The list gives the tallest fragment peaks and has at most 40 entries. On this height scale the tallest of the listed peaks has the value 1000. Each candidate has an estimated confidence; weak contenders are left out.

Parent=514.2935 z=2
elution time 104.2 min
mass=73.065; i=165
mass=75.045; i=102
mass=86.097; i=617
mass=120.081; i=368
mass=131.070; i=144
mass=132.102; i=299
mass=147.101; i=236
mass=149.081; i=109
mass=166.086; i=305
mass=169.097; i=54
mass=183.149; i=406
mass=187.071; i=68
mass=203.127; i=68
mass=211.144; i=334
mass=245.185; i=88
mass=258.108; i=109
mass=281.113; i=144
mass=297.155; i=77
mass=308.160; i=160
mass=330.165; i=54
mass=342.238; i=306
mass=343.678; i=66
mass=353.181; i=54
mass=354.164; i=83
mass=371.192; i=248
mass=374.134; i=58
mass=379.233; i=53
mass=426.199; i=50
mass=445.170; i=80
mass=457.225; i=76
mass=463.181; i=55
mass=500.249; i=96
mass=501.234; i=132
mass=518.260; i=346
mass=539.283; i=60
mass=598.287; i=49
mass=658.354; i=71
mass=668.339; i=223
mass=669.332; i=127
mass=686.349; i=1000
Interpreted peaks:
L/I immonium: 86.097
F immonium: 120.081
y1: 132.102
PA internal: 169.097
PI-CO internal: 183.149
PI internal: 211.144
y2: 245.185
b2: 258.108
y3: 342.238
b3-H2O: 353.181
b3-NH3: 354.164
b3: 371.192
PAPI internal: 379.233
b4-H2O: 500.249
b4-NH3: 501.234
b4: 518.260
b5-NH3: 598.287
a6: 658.354
b6-H2O: 668.339
b6: 686.349
Match: QELFPAPIL, near certain
Mods: none
Matched intensity: 69%
Cleavages seen: 6 of 8
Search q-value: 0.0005
From protein: Fc receptor-like A (FCRLA, Q7L513)
Taxon: Homo sapiens
Residues whose order the peaks leave open: Q1-E2, P5-A6

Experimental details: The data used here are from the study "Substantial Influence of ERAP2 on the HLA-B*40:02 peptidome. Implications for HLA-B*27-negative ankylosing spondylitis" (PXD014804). The sample comes from Homo sapiens. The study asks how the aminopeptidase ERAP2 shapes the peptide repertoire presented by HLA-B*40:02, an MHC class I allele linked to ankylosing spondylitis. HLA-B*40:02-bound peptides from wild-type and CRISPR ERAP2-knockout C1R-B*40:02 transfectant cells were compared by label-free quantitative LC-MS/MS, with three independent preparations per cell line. The samples were not digested with a protease. The fragmentation method was HCD, and the measurements were made on Q Exactive.